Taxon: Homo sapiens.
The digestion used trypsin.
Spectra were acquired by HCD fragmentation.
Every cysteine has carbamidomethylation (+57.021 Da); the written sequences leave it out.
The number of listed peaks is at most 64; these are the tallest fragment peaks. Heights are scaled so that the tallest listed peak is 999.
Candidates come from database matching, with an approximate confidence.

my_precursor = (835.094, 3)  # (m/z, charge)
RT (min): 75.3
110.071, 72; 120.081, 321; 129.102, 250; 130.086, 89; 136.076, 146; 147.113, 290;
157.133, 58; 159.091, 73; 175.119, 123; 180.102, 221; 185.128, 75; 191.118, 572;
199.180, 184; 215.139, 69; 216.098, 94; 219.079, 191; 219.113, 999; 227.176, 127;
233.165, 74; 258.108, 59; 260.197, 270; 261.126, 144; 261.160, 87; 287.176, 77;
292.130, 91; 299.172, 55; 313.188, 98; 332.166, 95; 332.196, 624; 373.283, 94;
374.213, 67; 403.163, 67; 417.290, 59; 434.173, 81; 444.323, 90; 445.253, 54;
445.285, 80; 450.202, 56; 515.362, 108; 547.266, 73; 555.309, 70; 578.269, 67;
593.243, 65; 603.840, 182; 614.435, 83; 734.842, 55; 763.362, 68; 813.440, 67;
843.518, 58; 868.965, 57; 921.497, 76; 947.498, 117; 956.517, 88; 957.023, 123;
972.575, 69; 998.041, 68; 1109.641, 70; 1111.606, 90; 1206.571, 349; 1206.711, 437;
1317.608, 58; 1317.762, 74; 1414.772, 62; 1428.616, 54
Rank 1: AFLLM[+15.9949]ASQYQQPHENDVAALLK - 90%
Formula: C112H175N29O34S
Theoretical neutral mass: 2502.2577 Da
Matched intensity: 67%
Cleavages seen: 11 of 21
Protein match: Adenylyl cyclase-associated protein 2 (CAP2, P40123)
Location: 87-108
Taxon: Homo sapiens
Peak annotations: {"110.071": "immonium H", "120.081": "immonium F", "129.102": "y1-H2O", "130.086": "y1-NH3", "136.076": "immonium Y", "147.113": "y1", "157.133": "internal AL-CO", "185.128": "internal AL", "191.118": "a2", "199.180": "internal LL-CO", "216.098": "internal SQ", "219.079": "internal M[+15.9949]A", "219.113": "b2", "227.176": "internal LL", "233.165": "internal FL-CO", "260.197": "y2", "261.126": "internal LM[+15.9949]", "261.160": "internal FL", "292.130": "internal QY", "332.166": "internal LM[+15.9949]A", "332.196": "b3", "373.283": "y3", "374.213": "internal LLM[+15.9949]", "417.290": "a4", "434.173": "internal M[+15.9949]ASQ", "444.323": "y4", "445.253": "internal LLM[+15.9949]A", "445.285": "b4", "450.202": "internal ASQY", "515.362": "y5", "555.309": "y10(2+)", "603.840": "y11(2+)", "614.435": "y6", "947.498": "y17-H2O(2+)"}